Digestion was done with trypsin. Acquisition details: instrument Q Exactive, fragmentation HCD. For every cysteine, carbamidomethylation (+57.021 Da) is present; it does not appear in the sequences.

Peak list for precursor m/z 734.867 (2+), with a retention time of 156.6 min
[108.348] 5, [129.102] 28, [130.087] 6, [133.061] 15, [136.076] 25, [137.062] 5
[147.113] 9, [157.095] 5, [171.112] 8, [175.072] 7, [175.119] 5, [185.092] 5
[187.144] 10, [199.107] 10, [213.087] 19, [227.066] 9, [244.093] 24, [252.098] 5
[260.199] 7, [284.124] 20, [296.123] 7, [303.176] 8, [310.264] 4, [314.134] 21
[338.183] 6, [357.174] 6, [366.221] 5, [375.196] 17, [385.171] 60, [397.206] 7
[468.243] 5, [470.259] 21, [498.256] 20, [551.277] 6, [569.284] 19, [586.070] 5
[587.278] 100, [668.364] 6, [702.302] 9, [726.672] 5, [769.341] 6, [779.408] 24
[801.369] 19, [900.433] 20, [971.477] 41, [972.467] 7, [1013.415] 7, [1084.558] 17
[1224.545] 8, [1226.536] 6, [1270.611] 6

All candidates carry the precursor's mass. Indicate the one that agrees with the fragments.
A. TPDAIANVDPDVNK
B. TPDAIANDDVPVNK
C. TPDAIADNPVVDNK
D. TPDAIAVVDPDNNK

The answer is TPDAIAVVDPDNNK, option D.

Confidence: confident, 99%
Annotated peaks: {"y5+": 587.28, "b4+": 385.17, "y9+": 971.48, "y1-H2O+": 129.10, "b3+": 314.13, "a5+": 470.26, "y8+": 900.43, "int(PDA)": 284.12, "b5+": 498.26, "y7+": 801.37, "b6+": 569.28, "int(PD)": 213.09, "y3+": 375.20, "y10+": 1084.56, "b2+": 199.11, "y1+": 147.11, "y6+": 702.30, "a2+": 171.11, "int(PDAI)": 397.21, "b3-H2O+": 296.12, "b7+": 668.36, "y1-NH3+": 130.09, "y12+": 1270.61, "a4+": 357.17, "b6-H2O+": 551.28, "int(PDAIA)": 468.24, "int(PD-CO)": 185.09}